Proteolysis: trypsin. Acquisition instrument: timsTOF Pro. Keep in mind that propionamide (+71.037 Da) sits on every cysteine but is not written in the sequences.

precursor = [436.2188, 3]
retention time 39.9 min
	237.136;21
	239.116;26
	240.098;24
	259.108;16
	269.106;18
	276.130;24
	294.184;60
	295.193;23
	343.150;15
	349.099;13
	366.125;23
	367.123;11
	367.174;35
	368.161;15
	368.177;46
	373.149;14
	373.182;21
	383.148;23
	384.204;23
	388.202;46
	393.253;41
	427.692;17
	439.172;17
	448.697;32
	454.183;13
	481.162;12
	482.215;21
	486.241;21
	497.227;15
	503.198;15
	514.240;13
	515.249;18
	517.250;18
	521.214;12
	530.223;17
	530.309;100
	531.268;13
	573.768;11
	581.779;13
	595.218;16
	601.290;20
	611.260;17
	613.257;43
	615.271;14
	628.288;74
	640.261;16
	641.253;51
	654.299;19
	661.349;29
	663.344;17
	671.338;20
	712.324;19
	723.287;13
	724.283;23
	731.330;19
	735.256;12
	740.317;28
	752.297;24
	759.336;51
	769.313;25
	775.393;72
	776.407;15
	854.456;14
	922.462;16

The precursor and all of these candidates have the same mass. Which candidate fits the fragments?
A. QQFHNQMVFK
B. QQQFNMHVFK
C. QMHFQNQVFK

B. Matched b and y fragment ions: 2 for A, 7 for B and 2 for C.

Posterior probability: 0.99
Ions assigned: y4 (530.309), b5-H2O (628.288), y6 (775.393), y2 (294.184), y6++ (388.202), internal MHV (368.177), y3 (393.253), b3-H2O (367.174), b7-H2O++ (448.697), y5 (661.349), b2-H2O (239.116), b2-NH3 (240.098), internal NMH (383.148), internal HVF (384.204), internal HV (237.136), internal MH (269.106), y8-NH3++ (517.250), internal MHVF (515.249), y7 (922.462), b3-NH3 (368.161), b4-H2O (514.240)